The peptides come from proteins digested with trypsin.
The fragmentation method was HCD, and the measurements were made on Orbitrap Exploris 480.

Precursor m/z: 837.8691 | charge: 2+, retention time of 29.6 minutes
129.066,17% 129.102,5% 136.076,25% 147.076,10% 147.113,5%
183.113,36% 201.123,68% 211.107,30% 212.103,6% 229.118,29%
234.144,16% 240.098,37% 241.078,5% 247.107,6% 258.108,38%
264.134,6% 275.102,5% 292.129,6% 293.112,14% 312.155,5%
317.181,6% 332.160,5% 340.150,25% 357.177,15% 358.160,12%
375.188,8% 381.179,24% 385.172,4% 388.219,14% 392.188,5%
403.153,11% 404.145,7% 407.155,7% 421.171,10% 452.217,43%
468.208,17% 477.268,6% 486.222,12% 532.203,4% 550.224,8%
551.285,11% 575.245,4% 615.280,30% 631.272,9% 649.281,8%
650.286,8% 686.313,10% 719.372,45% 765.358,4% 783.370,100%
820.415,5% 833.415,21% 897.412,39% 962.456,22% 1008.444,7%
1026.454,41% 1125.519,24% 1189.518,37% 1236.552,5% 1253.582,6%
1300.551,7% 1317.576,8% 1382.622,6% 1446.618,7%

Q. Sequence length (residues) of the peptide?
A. Residues: 14.

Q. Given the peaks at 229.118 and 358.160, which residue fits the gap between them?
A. Difference 129.042, in line with glutamate (E) (residue mass 129.043).

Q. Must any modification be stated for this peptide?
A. Yes, the peptide carries oxidation on M12.

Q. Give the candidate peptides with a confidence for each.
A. EVEQYENPAYAM(ox)SK
Reliability: 99%
Could also be: n/a

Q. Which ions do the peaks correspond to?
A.
  129.102 y1-H2O
  136.076 imm(Y)
  147.113 y1
  201.123 a2
  211.107 b2-H2O
  212.103 int. NP
  229.118 b2
  234.144 y2
  240.098 int. EQ-H2O
  258.108 int. EQ
  264.134 int. QY-CO
  275.102 int. YE-H2O
  292.129 int. QY
  293.112 int. YE
  317.181 y3-CH4SO
  332.160 int. PAY
  340.150 b3-H2O
  357.177 int. VEQ
  358.160 b3
  381.179 y3
  388.219 y4-CH4SO
  392.188 y7++
  407.155 int. YEN
  421.171 int. EQY
  452.217 y4
  468.208 b4-H2O
  486.222 b4
  551.285 y5-CH4SO
  615.280 y5
  631.272 b5-H2O
  649.281 b5
  650.286 y11-H2O++
  686.313 y6
  719.372 y7-CH4SO
  765.358 y7-H2O
  783.370 y7
  833.415 y8-CH4SO
  897.412 y8
  962.456 y9-CH4SO
  1008.444 y9-H2O
  1026.454 y9
  1125.519 y10-CH4SO
  1189.518 y10
  1253.582 y11-CH4SO
  1300.551 y11-NH3
  1317.576 y11
  1382.622 y12-CH4SO
  1446.618 y12

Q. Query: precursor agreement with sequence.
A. Since the calculated m/z is 837.8694, the error works out to -0.4 ppm.

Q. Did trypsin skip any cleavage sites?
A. Missed cleavages: none.

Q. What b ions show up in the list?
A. b2, b3, b4 and b5.